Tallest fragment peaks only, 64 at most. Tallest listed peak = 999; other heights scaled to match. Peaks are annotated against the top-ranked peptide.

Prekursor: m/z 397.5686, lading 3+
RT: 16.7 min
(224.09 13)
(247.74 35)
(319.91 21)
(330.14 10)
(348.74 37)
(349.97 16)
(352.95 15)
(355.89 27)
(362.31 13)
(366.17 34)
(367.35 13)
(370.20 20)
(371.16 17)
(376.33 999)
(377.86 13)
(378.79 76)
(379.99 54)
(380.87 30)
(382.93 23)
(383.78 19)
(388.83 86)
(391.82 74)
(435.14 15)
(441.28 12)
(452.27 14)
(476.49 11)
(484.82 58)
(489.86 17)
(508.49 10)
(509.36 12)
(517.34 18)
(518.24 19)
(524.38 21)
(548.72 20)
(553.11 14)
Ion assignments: 378.79 (b5++)
Top candidate: (+229.16)-RAIADM(+15.99)LR [high]
PTMs: a TMT 6/10/11-plex tag on the N-terminus and oxidation on M6
Mass error: +3.0 ppm
Intensity explained: 4%
Bond coverage: 1 of 7
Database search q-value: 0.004
Protein match: Talin-1 (TLN1, Q9Y490)
Protein positions: 2210-2217
Organism: Homo sapiens
Observed mass: 1189.684 Da
Order not shown by the fragments: R1-D5, M6-R8

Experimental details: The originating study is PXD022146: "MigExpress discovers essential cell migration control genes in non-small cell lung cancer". Sample origin: Homo sapiens. The proteins had been digested by trypsin. Tandem mass spectra were obtained on Orbitrap Fusion Lumos by means of CID fragmentation. MS2 resolution: low (0.5 m/z tolerance).